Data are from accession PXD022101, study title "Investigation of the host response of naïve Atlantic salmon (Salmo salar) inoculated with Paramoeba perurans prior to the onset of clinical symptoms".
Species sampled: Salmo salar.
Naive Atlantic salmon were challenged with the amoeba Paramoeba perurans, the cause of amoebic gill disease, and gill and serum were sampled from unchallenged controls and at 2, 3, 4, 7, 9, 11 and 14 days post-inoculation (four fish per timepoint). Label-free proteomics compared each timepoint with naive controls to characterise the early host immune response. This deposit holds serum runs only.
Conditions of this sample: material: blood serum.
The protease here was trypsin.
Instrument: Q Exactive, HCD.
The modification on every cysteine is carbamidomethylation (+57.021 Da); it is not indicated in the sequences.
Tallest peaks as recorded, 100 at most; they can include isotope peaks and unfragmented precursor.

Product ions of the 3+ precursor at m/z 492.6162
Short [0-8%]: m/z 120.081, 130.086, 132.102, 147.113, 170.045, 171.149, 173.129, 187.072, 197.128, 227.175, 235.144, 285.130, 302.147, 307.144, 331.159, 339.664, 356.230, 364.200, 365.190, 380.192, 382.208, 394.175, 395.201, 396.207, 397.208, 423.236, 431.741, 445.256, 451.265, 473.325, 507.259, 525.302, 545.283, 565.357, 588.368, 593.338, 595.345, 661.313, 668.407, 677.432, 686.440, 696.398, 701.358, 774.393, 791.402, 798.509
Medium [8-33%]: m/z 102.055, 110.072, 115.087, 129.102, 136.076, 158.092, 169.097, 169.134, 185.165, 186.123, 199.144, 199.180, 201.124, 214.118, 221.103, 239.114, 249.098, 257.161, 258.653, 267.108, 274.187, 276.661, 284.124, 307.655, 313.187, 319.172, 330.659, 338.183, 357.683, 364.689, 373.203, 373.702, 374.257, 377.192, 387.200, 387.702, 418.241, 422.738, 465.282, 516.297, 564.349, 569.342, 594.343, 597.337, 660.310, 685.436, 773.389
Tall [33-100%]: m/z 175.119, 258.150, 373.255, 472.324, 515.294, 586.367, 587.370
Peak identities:
ion	m/z
y1	175.119
y2	274.187
y3	373.255
y4	472.324
y5	586.367
y6	685.436
b2	267.108
b3	395.201
b6(2+)	339.664
b7	791.402
b7(2+)	396.207
y1-17	158.092
y2-17	257.161
y3-17	356.230
y5-17	569.342
y6-17	668.407
b2-18	249.098
b3-18	377.192
b5-18	545.283
b6-18	660.310
b6-18(2+)	330.659
b7-18	773.389
b7-18(2+)	387.200
a1	102.055
a2	239.114
internal-PA	169.097
internal-VV-28	171.149
internal-VN-28	186.123
internal-AD	187.072
internal-VV	199.144
internal-VN	214.118
internal-PAD	284.124
internal-VNV	313.187
internal-PADL	397.208
immonium H	110.072
internal-PAD+i	285.130
b6-18(2+)+i	331.159
y3+i	374.257
b7-18(2+)+i	387.702
y4+i	473.325
y5+i	587.370
y5+2i	588.368
b6-18+i	661.313
y6+i	686.440
b7-18+i	774.393
Possible sequences:
  EHKPADLVNVVVR	0.99
Theoretical neutral mass: 1474.8256 Da; Precursor mass error: +0.8 ppm; Explained intensity: 55%; Bond coverage: 9 of 12; Protein match: Complement C4-B (LOC106581002, A0A1S3NRS7); Protein positions: 572-584; Taxon: Salmo salar; Measured neutral mass: 1474.827 Da